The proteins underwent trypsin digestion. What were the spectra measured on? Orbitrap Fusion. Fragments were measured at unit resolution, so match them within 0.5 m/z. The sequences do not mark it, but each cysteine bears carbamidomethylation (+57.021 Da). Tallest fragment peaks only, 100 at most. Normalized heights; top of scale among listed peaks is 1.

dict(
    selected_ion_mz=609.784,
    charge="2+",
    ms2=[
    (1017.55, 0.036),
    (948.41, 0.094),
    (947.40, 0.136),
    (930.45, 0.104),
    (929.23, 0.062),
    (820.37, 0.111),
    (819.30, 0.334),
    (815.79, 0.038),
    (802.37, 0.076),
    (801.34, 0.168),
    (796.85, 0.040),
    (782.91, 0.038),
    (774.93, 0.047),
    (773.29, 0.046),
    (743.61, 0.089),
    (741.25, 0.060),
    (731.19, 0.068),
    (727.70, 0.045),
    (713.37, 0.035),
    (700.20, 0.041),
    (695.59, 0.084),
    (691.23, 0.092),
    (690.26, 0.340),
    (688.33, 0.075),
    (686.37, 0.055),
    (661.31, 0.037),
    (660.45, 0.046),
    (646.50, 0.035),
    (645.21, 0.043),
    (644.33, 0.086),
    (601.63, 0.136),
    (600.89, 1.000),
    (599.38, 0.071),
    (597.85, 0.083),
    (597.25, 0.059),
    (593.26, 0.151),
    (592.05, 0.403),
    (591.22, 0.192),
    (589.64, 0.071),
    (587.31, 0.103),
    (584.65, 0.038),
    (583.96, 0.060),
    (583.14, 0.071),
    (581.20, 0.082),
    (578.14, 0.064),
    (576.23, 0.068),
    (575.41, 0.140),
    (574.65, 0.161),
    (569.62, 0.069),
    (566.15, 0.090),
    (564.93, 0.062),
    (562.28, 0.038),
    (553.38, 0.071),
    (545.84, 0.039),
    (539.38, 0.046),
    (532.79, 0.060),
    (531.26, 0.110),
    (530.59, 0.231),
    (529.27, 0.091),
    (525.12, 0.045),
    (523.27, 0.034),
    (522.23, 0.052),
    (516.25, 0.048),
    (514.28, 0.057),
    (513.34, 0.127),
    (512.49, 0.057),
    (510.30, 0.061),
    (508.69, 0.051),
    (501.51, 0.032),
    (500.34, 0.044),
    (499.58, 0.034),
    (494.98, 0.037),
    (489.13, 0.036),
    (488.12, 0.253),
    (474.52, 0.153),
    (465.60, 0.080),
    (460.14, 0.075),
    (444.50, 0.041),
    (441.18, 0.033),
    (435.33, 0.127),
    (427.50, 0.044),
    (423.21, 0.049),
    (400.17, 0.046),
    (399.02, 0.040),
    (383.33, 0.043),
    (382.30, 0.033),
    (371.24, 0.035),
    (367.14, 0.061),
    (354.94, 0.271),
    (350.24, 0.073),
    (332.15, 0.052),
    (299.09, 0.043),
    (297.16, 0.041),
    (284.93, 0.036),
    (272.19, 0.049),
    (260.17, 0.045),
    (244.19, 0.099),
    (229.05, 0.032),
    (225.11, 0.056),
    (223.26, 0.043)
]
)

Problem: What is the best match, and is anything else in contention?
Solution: ASLQEDSPTDR - 99%

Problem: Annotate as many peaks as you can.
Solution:
mz,ion
488.12,y4
690.26,y6
819.30,y7
947.40,y8
400.17,b4
529.27,b5
644.33,b6
801.34,y7-H2O
713.37,b7-H2O
244.19,a3
600.89,parent-H2O^2
489.13,y4 iso1
645.21,b6 iso1
691.23,y6 iso1
820.37,y7 iso1
948.41,y8 iso1

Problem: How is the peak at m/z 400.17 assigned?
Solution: The ion at m/z 400.17 is b4, corresponding to the first 4 residues (ASLQ), charge 1+.

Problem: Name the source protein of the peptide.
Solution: Uncharacterized protein (KP509_34G055000, A0A8T2QK62), residues 5647 to 5657.